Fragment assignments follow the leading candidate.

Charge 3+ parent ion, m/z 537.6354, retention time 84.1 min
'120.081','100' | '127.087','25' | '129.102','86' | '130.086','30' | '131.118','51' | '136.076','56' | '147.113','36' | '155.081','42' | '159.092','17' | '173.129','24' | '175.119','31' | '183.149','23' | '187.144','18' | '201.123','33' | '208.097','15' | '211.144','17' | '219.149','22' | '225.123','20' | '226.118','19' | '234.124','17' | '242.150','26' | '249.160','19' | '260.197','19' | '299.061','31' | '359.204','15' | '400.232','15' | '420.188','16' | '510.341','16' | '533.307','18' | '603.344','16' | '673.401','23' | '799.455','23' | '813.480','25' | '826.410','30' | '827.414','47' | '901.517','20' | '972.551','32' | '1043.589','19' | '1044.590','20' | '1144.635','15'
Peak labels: 147.113 y1; 260.197 y2; 187.144 y3(2+); 510.341 y4; 673.401 y5; 901.517 y7; 972.551 y8; 1043.589 y9; 1144.635 y10; 242.150 b2; 129.102 y1-18; 130.086 y1-17; 225.123 b2-17; 226.118 internal GPA; 136.076 Y immonium; 1044.590 y9 M+1
Interpretation: LQGPATAAEVYHILK
Assignment confidence: secure, 99%
Next best: none close
Modifications: none | Theoretical neutral mass: 1609.8828 Da | Precursor error: +1.0 ppm | Share of listed intensity explained: 40% | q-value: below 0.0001 | Order not shown by the fragments: L1-Q2, G3-A5, E9-V10

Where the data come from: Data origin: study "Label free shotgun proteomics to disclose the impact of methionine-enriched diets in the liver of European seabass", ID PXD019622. Sample: Dicentrarchus labrax. The sample: material: liver; time: 85 days of feeding. The proteins underwent trypsin digestion. The spectra were recorded on Q Exactive.